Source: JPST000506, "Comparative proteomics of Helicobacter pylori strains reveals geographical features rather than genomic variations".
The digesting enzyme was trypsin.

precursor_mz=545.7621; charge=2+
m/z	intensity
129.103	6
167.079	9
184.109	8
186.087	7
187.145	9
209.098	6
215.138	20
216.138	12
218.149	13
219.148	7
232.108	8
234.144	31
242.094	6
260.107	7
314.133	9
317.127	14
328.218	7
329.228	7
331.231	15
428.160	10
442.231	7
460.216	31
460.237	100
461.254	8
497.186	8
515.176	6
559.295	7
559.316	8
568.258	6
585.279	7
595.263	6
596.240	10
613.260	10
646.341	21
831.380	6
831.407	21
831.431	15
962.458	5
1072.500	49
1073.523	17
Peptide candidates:
  QMGQSVPESK (99%)
Modifications: none
Backbone bonds with an ion: 7 of 9
Source protein: Chaperone protein HtpG (htpG, P56116)
Location: 551-560
Protein's organism: Helicobacter pylori
Neutral mass: 1089.510 Da
Stretches of unproven order: P7-E8, S9-K10
Fragment annotation:
- 129.10: y1-H2O
- 186.09: GQ internal
- 216.14: y2-H2O
- 232.11: a2
- 234.14: y2
- 242.09: b2-H2O
- 260.11: b2
- 314.13: PES internal
- 317.13: b3
- 428.16: b4-NH3
- 442.23: y4-H2O
- 460.24: y4
- 559.32: y5
- 646.34: y6
- 831.43: y8
- 962.46: y9